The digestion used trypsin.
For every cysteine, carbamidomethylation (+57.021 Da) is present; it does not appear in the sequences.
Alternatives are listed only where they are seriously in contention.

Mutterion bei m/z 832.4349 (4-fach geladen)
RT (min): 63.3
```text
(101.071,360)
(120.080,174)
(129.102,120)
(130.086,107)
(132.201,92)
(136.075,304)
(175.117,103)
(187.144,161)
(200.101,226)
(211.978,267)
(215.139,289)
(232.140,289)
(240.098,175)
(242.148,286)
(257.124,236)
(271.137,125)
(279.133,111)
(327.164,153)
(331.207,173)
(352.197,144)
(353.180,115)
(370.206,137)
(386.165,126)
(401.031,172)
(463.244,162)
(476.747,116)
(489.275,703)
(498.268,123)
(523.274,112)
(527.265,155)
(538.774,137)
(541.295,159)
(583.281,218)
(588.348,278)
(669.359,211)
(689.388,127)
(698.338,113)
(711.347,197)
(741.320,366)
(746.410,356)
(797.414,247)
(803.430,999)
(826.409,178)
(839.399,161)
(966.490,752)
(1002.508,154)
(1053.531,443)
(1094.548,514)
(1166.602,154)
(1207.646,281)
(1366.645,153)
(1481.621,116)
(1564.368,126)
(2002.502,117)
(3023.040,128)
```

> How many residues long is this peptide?
Number of residues: 31.

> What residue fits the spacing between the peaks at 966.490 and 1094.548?
The observed gap, 128.058, agrees with the residue mass of glutamine (Q), 128.059.

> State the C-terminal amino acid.
The residue is arginine (R).

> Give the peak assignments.
175.117 -> y1 | 232.140 -> y2 | 331.207 -> y3 | 489.275 -> y5 | 588.348 -> y6 | 689.388 -> y7 | 746.410 -> y8 | 803.430 -> y9 | 966.490 -> y10 | 1094.548 -> y11 | 1207.646 -> y12 | 215.139 -> b2 | 541.295 -> b5 | 669.359 -> b6 | 797.414 -> b7 | 1053.531 -> b9 | 1166.602 -> b10 | 538.774 -> y11-H2O²⁺ | 523.274 -> b5-H2O | 187.144 -> a2 | 200.101 -> int. AQ | 242.148 -> int. QI | 257.124 -> int. QQ | 271.137 -> int. AQA | 327.164 -> int. PTQ | 370.206 -> int. QQI | 386.165 -> int. DAQA | 498.268 -> int. QQQI | 583.281 -> int. PTQQQ | 711.347 -> int. PTQQQQ | 101.071 -> immonium Q | 136.075 -> immonium Y

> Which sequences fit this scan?
1. ITPTQQQQQIQLDAQAAQQLQYGGTVGTVGR: 99%